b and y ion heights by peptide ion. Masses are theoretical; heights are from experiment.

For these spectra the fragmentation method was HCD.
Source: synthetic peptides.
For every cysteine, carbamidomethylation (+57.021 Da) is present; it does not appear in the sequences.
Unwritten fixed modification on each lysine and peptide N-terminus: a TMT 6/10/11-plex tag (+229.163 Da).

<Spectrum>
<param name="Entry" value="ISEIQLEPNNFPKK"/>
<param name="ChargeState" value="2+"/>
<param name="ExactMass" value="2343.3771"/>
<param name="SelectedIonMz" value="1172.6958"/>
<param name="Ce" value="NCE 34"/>
<mz_array>343.254 376.276 430.286 559.329 651.900 672.413 716.422 733.534 772.964 800.472 830.586 836.993 893.535 913.556 977.655 985.062 1001.572 1042.598 1091.698 1205.741 1302.793 1367.737 1431.836 1514.805 1544.920 1672.979</mz_array>
<intensity_array>280 270 140 640 340 470 80 50 50 680 970 60 70 450 210 70 90 1000 70 30 760 60 120 40 70 60</intensity_array>
<ion>"b1" "y1" "b2" "b3" "y7++" "b4" "y8++" "y2" "y9++" "b5" "y3" "y10++" "y11++" "b6" "y4" "b13++" "y13++" "b7" "y5" "y6" "y7" "b10" "y8" "b11" "y9" "y10"</ion>
</Spectrum>

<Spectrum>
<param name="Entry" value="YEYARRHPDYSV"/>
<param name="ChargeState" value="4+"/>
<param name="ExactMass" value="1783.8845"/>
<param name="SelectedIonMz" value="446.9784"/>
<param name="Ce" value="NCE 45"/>
<mz_array>118.086 205.118 356.864 393.234 402.551 434.902 456.742 473.244 522.276 534.793 632.315 651.849 685.339 756.377 912.478</mz_array>
<intensity_array>490 90 60 520 70 120 130 1000 670 270 120 80 170 80 70</intensity_array>
<ion>"y1" "y2" "b6+++" "b1" "b7+++" "b8+++" "b5++" "b9+++" "b2" "b6++" "y10++" "b8++" "b3" "b4" "b5"</ion>
</Spectrum>

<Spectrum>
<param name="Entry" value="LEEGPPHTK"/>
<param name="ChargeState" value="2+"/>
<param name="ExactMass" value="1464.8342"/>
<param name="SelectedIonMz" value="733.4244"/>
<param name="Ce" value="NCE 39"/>
<mz_array>343.254 376.276 404.748 472.297 477.323 601.339 614.382 658.361 711.435 755.414 808.488 865.509 989.525 994.552 1123.594</mz_array>
<intensity_array>740 840 180 780 830 1000 410 840 630 280 610 980 280 290 310</intensity_array>
<ion>"b1" "y1" "y5++" "b2" "y2" "b3" "y3" "b4" "y4" "b5" "y5" "y6" "b7" "y7" "y8"</ion>
</Spectrum>

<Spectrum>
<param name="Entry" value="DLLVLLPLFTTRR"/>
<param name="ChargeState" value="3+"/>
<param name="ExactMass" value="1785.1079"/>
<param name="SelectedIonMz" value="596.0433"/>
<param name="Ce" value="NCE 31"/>
<mz_array>175.119 267.161 331.220 340.696 345.197 432.268 445.764 458.281 502.306 533.315 558.848 571.365 608.382 664.924 670.434 680.384 721.466 783.518 793.468 806.505 890.521 896.602 1003.605 1106.739 1116.689</mz_array>
<intensity_array>300 10 10 50 80 40 860 70 120 90 50 290 40 60 860 140 140 1000 90 320 580 470 50 20 20</intensity_array>
<ion>"y1" "y4++" "y2" "y5++" "b1" "y3" "y7++" "b2" "y8++" "y4" "y9++" "b3" "y10++" "y11++" "b4" "y5" "y12++" "b5" "y6" "b12++" "y7" "b6" "y8" "b8" "y9"</ion>
</Spectrum>

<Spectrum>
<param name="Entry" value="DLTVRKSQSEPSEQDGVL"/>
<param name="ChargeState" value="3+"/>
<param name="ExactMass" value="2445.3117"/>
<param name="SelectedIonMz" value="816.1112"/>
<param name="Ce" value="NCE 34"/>
<mz_array>132.102 231.170 345.197 407.753 458.281 559.329 629.898 658.397 693.927 737.443 801.964 814.498 816.918 844.405 850.491 894.007 958.528 1022.557 1080.071 1108.582 1158.116</mz_array>
<intensity_array>214 143 643 36 107 107 107 107 179 179 1000 71 107 71 179 250 536 250 607 893 36</intensity_array>
<ion>"y1" "y2" "b1" "b5++" "b2" "b3" "b7++" "b4" "b8++" "b9++" "b10++" "b5" "y13++" "y8" "b11++" "b12++" "b13++" "b14++" "b15++" "b16++" "b17++"</ion>
</Spectrum>